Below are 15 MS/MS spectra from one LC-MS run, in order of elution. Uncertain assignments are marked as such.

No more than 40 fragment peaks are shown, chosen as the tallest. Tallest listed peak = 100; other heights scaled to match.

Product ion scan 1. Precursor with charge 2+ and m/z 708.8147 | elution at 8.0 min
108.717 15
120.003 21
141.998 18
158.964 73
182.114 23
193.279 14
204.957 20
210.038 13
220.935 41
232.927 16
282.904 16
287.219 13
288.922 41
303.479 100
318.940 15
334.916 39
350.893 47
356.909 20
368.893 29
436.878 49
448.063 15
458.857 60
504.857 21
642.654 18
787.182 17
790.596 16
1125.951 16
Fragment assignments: nothing assigned
Peptide call: no peptide assigned

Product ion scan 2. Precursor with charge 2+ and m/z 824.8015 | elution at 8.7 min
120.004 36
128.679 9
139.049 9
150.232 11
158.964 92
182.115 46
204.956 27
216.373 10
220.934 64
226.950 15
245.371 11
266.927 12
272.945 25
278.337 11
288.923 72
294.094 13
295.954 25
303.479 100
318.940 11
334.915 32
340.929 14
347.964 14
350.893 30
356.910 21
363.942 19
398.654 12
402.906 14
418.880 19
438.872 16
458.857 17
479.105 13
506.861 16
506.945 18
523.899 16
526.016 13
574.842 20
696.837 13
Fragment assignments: nothing assigned
Peptide call: none found

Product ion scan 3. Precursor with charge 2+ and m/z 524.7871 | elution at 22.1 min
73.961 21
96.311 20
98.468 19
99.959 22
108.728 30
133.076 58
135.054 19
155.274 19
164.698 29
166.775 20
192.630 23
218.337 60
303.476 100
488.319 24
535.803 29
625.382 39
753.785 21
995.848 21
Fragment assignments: 488.319 is y4, 625.382 is y5 +H
Peptide call: SQAHHLTVR
Confidence: favoured, 70%

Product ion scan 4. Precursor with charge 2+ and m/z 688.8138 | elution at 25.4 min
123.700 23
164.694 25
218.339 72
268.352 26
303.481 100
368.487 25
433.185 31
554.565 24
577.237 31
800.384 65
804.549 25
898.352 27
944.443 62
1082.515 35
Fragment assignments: 800.384 is y8, 944.443 is y10 +GS, 433.185 is b4, 577.237 is b6 +GS
Peptide call: (pyro)-QSPHGSPAAGAEER
Confidence: uncertain, 60%

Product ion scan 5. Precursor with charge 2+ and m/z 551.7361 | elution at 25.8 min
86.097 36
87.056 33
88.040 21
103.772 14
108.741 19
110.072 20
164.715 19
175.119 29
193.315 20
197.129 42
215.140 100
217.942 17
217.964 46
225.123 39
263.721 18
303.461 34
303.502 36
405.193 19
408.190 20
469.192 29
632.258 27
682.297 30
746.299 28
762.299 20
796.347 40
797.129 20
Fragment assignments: 175.119 is y1 +R, 469.192 is y3 +M(ox)M(ox), 632.258 is y4 +Y, 746.299 is y5 +N, 405.193 is y3-CH4SO, 682.297 is y5-CH4SO, 225.123 is b2-H2O, 215.140 is a2, 86.097 is L/I immonium, 87.056 is N immonium
Peptide call: ELNNYM(ox)M(ox)R
Confidence: favoured, 75%

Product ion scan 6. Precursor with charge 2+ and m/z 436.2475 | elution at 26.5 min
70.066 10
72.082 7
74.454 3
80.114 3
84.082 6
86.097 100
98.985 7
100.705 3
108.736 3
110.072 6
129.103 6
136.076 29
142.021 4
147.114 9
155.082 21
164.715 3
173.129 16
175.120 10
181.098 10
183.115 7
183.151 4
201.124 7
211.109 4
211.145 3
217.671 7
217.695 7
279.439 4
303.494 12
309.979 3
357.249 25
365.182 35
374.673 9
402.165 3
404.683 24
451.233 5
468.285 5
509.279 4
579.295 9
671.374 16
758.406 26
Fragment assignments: 147.114 is y1 +K, 357.249 is y3 +PI, 671.374 is y6 +GEQ, 758.406 is y7 +S, 201.124 is b2 +LS, 129.103 is y1-H2O, 468.285 is y4-NH3, 183.115 is b2-H2O, 173.129 is a2, 183.151 is internal PI-CO, 211.145 is internal PI, 402.165 is internal SGEQ, 70.066 is P immonium, 84.082 is K-NH3 immonium, 86.097 is L/I immonium
Peptide call: LSGEQPIK
Confidence: favoured, 70%

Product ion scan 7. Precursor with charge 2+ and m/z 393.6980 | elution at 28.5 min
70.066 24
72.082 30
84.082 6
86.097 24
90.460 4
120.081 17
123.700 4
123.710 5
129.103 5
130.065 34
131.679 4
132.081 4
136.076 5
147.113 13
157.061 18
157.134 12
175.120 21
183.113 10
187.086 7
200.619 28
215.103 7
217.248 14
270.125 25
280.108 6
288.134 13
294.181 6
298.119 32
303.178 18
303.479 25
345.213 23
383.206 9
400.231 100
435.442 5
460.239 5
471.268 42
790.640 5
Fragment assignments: 175.120 is y1 +R, 303.178 is y3 +GA, 400.231 is y4 +P, 200.619 is y4²⁺, 471.268 is y5 +A, 383.206 is y4-NH3, 298.119 is b2-H2O, 288.134 is a2, 70.066 is P immonium
Peptide call: EWAPGAR
Confidence: probable, 85%
Formula: C35H51N11O10 | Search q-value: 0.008

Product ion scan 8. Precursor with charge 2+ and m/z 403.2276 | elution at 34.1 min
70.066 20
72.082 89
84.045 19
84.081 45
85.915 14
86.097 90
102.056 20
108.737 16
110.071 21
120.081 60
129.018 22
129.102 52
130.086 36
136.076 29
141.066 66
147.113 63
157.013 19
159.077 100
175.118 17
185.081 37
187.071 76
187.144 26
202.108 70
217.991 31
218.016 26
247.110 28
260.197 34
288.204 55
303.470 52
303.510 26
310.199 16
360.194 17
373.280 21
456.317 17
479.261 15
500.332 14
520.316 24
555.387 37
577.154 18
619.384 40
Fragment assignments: 147.113 is y1 +K, 260.197 is y2 +L, 373.280 is y3 +L, 520.316 is y4 +M(ox), 619.384 is y5 +V, 310.199 is y5²⁺, 187.071 is b2 +GE, 129.102 is y1-H2O, 130.086 is y1-NH3, 456.317 is y4-CH4SO, 555.387 is y5-CH4SO, 159.077 is a2, 360.194 is internal VM(ox)L, 72.082 is V immonium, 84.045 is E-H2O immonium, 84.081 is K-NH3 immonium, 86.097 is L/I immonium, 102.056 is E immonium
Peptide call: GEVM(ox)LLK
Confidence: probable, 90%
Formula: C35H64N8O11S | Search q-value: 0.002

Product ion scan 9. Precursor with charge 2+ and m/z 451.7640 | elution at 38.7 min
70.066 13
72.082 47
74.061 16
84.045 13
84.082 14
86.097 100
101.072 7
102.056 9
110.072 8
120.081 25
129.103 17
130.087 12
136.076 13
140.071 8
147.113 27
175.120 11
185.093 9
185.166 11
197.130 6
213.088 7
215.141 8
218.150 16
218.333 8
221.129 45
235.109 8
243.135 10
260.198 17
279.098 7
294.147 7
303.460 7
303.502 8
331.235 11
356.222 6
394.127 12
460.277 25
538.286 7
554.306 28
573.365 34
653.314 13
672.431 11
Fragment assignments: 147.113 is y1 +K, 218.150 is y2 +A, 331.235 is y3 +I, 460.277 is y4 +E, 573.365 is y5 +L, 672.431 is y6 +V, 129.103 is y1-H2O, 130.087 is y1-NH3, 213.088 is b2-H2O, 102.056 is a1, 215.141 is internal LE-CO, 243.135 is internal LE, 356.222 is internal LEI, 72.082 is V immonium, 74.061 is T immonium, 84.045 is E-H2O immonium, 84.082 is K-NH3 immonium, 86.097 is L/I immonium
Peptide call: ETVLEIAK
Confidence: probable, 95%
Formula: C40H71N9O14

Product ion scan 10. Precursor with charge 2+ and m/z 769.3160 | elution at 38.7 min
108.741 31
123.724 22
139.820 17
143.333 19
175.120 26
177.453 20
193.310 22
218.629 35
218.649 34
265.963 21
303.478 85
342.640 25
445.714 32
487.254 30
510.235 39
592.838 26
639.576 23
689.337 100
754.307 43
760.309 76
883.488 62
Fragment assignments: nothing assigned
Peptide call: no peptide assigned

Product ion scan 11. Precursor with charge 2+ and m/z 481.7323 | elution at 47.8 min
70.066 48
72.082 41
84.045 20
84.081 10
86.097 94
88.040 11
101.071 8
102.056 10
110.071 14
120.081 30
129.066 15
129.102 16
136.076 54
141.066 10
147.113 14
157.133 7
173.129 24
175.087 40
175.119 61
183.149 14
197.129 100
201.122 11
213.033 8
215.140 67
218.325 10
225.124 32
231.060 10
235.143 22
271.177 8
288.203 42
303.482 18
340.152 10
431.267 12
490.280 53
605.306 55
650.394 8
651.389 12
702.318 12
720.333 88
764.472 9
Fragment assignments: nothing assigned
Peptide call: unidentified

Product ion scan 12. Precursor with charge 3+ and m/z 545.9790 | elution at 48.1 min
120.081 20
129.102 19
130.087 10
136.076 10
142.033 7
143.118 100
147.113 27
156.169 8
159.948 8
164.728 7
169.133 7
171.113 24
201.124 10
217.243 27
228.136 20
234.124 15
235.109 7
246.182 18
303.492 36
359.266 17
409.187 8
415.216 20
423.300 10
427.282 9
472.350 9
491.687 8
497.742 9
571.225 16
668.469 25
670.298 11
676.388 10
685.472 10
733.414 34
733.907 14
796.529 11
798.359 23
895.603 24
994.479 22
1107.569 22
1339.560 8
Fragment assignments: nothing assigned
Peptide call: no reliable match

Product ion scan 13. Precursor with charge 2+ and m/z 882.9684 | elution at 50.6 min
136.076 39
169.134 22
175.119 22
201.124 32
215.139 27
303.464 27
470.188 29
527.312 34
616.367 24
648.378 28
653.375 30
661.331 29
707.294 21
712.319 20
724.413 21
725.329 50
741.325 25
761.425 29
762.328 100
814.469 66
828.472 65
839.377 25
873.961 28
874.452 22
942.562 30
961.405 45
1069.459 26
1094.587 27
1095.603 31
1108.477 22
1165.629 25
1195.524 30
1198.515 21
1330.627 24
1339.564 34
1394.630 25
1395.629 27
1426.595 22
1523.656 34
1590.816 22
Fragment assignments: 175.119 is y1 +R, 527.312 is y9²⁺, 648.378 is y11²⁺ +IE, 761.425 is y13²⁺ +PE, 470.188 is b4, 712.319 is b6 +IE, 1590.816 is b14, 653.375 is y5-NH3, 724.413 is y6-NH3, 1165.629 is y10-NH3, 873.961 is precursor-H2O²⁺, 874.452 is precursor-NH3²⁺
Peptide call: (ac)-SNPEIEAQLAPLRER
Confidence: favoured, 75%
Probable co-eluting peptide: EVYEGEVTELTPVETENPM(ox)GGYGK/3 at m/z 882.07, with 707.294 is b6, 725.329 is y7, 839.377 is y8, 1069.459 is y10, 1198.515 is y11, 1394.630 is y13

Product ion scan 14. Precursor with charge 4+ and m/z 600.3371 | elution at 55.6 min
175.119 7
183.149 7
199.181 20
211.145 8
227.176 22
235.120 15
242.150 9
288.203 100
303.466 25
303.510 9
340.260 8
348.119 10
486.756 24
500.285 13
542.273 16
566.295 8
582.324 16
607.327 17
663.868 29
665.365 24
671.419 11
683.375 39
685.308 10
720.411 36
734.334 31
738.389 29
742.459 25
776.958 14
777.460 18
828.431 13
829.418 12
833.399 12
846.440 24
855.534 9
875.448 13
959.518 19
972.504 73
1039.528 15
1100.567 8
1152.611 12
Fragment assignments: nothing assigned
Peptide call: not identified

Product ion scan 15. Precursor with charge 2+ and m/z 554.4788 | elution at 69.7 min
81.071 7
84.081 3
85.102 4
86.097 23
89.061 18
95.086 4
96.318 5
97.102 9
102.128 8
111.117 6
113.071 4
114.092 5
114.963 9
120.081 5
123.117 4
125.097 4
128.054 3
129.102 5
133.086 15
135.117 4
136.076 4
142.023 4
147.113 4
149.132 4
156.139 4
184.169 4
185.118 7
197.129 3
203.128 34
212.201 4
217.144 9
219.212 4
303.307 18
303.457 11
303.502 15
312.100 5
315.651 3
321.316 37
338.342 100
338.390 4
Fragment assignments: nothing assigned
Peptide call: unidentified

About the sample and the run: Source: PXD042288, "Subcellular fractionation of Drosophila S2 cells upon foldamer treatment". Sample organism: Drosophila melanogaster. The study examines how synthetic foldamers that mimic double-stranded DNA affect the chromatin-bound proteome, with a focus on interference with the origin recognition complex. Drosophila cells were grown with 10 µM foldamer or without foldamer for 48 h, then separated into subcellular fractions for proteomic comparison. The sample: material: cultured cells; medium: Schneider's Drosophila medium; time: 48 h. Digestion: trypsin. The fragmentation method was HCD, and the measurements were made on Q Exactive HF.